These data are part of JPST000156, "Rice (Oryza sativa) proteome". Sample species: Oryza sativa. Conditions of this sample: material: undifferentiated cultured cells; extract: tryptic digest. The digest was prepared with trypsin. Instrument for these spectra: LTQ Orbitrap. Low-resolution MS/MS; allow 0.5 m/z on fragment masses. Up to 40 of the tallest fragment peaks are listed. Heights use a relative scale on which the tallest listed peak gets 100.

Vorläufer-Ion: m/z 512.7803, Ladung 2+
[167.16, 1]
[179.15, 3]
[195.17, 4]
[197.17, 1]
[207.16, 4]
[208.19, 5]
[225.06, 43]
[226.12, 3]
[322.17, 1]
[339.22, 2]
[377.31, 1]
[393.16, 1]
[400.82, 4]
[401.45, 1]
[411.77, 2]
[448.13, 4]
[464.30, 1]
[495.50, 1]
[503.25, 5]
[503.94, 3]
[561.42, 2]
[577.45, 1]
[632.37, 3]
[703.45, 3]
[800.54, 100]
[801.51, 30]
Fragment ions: 377.31 y3+ +TTR; 561.42 y5+ +LA; 632.37 y6+ +A; 703.45 y7+ +A; 800.54 y8+ +P; 400.82 y8++; 225.06 b2+ +SH; 322.17 b3+ +P; 464.30 b5+ +AA; 577.45 b6+ +L; 207.16 b2-H2O+; 208.19 b2-NH3+; 197.17 a2+; 503.94 precursor-H2O++; 801.51 y8+ 13C
Peptide candidates:
1. SHPAALATTR, confident
Monoisotopic mass: 1023.5461 Da | Mass error: -0.1 ppm | Explained intensity: 88% | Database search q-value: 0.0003 | Measured neutral mass: 1023.546 Da